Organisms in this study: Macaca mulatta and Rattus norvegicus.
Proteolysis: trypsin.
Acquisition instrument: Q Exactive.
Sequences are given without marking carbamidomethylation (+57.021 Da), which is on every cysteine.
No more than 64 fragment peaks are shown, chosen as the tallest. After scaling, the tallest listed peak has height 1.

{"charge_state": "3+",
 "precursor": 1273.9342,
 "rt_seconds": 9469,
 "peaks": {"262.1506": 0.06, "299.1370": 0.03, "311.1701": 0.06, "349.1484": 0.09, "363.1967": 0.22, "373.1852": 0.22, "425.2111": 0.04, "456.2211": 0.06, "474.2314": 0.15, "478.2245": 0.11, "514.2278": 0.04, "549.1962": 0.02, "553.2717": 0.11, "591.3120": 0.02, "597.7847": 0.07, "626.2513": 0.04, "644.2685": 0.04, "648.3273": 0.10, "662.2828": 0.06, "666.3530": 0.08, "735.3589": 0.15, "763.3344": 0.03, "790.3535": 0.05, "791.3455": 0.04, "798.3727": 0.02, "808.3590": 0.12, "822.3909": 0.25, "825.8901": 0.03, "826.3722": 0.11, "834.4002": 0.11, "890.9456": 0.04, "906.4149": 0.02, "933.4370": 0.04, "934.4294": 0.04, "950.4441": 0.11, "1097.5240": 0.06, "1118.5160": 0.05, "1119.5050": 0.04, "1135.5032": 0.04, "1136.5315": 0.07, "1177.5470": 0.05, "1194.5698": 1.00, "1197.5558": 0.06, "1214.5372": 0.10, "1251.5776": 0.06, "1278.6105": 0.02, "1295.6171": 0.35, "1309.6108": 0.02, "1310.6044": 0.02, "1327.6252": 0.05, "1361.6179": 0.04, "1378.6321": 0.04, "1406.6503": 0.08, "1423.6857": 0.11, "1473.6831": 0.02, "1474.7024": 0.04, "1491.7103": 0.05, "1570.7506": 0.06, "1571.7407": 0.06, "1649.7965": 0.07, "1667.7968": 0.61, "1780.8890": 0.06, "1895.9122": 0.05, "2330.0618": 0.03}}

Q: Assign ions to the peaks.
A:
| m/z | ion |
|---|---|
| 262.15 | y2 |
| 311.17 | PNV internal |
| 349.15 | b3 |
| 363.20 | y3 |
| 373.19 | PFQ internal |
| 425.21 | PNVN internal |
| 456.22 | NVNQ internal |
| 474.23 | PFQT internal |
| 478.22 | y4 |
| 553.27 | PNVNQ internal |
| 591.31 | y5 |
| 597.78 | y11^2 |
| 626.25 | b6 |
| 648.33 | y6 |
| 666.35 | PNVNQI internal |
| 735.36 | y7 |
| 798.37 | a8 |
| 808.36 | b8-H2O |
| 822.39 | y8 |
| 825.89 | y15-NH3^2 |
| 826.37 | b8 |
| 834.40 | y15^2 |
| 890.95 | y16^2 |
| 933.44 | y9-NH3 |
| 950.44 | y9 |
| 1097.52 | y10 |
| 1118.52 | b11-H2O |
| 1119.51 | b11-NH3 |
| 1136.53 | b11 |
| 1177.55 | y11-NH3 |
| 1194.57 | y11 |
| 1278.61 | y12-NH3 |
| 1295.62 | y12 |
| 1361.62 | b13-NH3 |
| 1378.63 | b13 |
| 1406.65 | y13-NH3 |
| 1423.69 | y13 |
| 1473.68 | b14-H2O |
| 1474.70 | b14-NH3 |
| 1491.71 | b14 |
| 1570.75 | y14 |
| 1571.74 | y14 13C |
| 1649.80 | y15-H2O |
| 1667.80 | y15 |
| 1780.89 | y16 |
| 1895.91 | y17 |

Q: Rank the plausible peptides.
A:
1) GQYYGGSLPNVNQIGSGTMDLPFQTPFQSSGLDTSR [very high]

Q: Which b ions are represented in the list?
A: b3, b6, b8, b11, b13 and b14.

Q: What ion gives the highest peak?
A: m/z: 1194.5698 | Ion: y11 | Description: the last 11 residues (PFQSSGLDTSR), charge 1+

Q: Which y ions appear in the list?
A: y2, y3, y4, y5, y6, y7, y8, y9, y10, y11, y12, y13, y14, y15, y16 and y17.